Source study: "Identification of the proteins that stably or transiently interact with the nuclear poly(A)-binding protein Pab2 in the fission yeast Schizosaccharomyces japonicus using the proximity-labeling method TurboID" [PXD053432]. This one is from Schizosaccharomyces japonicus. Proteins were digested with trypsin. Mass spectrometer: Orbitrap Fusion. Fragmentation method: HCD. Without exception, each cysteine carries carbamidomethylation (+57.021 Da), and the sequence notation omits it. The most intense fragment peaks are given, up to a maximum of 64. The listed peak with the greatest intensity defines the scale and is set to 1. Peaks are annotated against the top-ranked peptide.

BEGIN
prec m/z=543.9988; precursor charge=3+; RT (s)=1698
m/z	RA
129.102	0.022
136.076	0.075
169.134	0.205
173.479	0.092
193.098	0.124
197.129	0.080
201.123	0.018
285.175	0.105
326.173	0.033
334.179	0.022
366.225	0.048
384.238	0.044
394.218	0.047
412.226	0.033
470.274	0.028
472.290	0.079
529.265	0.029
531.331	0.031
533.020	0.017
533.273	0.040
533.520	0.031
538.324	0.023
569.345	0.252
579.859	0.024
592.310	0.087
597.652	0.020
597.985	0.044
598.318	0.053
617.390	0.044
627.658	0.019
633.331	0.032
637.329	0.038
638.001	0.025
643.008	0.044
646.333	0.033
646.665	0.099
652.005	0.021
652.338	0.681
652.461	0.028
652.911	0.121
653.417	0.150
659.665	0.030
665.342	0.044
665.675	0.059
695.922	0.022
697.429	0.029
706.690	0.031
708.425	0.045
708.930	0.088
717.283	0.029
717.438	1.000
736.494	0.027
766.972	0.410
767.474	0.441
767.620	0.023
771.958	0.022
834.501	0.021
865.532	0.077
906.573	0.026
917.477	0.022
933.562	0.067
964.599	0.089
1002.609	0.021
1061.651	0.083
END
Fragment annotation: 169.13 a2, 197.13 b2, 201.12 internal TV, 285.18 y5²⁺, 326.17 b3, 470.27 internal EALR, 472.29 y4, 531.33 b10²⁺, 538.32 precursor-NH3³⁺, 569.35 y5, 579.86 b11²⁺, 617.39 y11²⁺, 652.91 y12²⁺, 653.42 y12²⁺ iso1, 708.43 y13-H2O²⁺, 708.93 y13-NH3²⁺, 717.44 y13²⁺, 766.97 y14²⁺, 767.47 y14²⁺ iso1, 933.56 b9, 964.60 y9, 1061.65 b10
Likeliest peptide: PVEALRPAVKPPTVR
Chance of being right: 0.99
PTMs: none; Calculated mass: 1628.9726 Da; Precursor mass error: +1.2 ppm; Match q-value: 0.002; Order taken from the database: L5-R6, P7-V9, P12-R15